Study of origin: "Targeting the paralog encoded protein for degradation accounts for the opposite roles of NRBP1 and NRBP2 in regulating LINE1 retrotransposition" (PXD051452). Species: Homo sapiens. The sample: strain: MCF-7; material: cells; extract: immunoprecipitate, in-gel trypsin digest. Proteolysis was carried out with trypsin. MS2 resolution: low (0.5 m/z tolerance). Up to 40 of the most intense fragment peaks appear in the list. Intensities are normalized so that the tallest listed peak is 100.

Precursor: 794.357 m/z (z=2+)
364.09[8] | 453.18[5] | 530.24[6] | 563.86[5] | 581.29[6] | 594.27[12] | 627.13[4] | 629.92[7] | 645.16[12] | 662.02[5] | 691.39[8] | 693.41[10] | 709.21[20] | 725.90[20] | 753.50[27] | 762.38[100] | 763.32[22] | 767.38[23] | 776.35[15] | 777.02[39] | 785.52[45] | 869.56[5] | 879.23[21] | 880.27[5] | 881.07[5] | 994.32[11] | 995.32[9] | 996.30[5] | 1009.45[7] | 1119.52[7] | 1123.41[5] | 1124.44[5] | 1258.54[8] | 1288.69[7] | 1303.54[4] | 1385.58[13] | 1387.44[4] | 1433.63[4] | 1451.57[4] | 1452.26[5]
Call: HEDAQKAVDEM[Oxidation]NGK
Est. probability: 99%
Chemical formula: C63H102N20O26S; Theoretical neutral mass: 1586.6995 Da; Bond coverage: 5 of 13; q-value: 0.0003; Order not fixed by the main ion series: E2-A4, K6-D9, M11-K14
Fragment assignments: 594.27 (y5); 725.90 (y13^2); 453.18 (b4); 581.29 (b5); 994.32 (b9); 1123.41 (b10); 1303.54 (y12-H2O); 1433.63 (y13-NH3); 364.09 (b3-H2O); 762.38 (b7-H2O); 709.21 (y6 or b6); 879.23 (y8 or b8); 785.52 (p-H2O^2)